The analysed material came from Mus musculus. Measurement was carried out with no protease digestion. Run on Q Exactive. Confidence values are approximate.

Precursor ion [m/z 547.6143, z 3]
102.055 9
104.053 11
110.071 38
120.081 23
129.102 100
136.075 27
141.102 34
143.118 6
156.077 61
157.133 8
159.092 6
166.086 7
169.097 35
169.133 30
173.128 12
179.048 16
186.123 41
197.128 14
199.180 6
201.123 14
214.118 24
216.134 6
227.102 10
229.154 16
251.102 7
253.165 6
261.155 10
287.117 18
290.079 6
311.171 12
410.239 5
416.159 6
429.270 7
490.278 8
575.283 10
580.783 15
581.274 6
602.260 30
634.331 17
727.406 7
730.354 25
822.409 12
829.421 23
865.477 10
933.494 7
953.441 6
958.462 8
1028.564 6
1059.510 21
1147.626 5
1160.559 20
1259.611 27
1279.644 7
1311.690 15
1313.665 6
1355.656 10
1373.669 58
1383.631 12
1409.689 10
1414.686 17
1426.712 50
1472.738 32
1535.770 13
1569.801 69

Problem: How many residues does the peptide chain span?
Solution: Its length is 15 residues.

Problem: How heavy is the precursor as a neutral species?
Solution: 1639.821 Da, from (m/z − 1.00728) × 3.

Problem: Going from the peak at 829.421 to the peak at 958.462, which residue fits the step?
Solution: The two peaks differ by 129.041; this matches glutamate (E), residue mass 129.043.

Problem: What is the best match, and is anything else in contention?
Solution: APVNVTTEVKSVEMH (prob. 99%)

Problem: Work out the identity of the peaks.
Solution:
1569.801 → y14
156.077 → y1
1373.669 → y12
186.123 → VN-28 internal
110.071 → Imm-H
169.097 → b2
141.102 → a2
1472.738 → y13
602.260 → y5
169.133 → PV-28 internal
730.354 → y6
214.118 → VN internal
829.421 → y7
1059.510 → y9
1160.559 → y10
287.117 → y2
580.783 → y10^2+
201.123 → VT internal
197.128 → PV internal
173.128 → VT-28 internal
311.171 → PVN internal
104.053 → Imm-M
1355.656 → y12-18
102.055 → Imm-E
958.462 → y8
416.159 → y3
216.134 → KS internal
410.239 → PVNV internal

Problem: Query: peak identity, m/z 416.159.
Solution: The peak at m/z 416.159 is the ion y3, which here means the last 3 residues (EMH), charge 1+.

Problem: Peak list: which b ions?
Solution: b2.

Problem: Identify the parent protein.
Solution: Elongation factor 1-alpha 1 (Eef1a1, P10126), residues 281 to 295.

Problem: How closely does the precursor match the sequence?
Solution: m/z calculated: 547.6153. Resulting error: -1.8 ppm.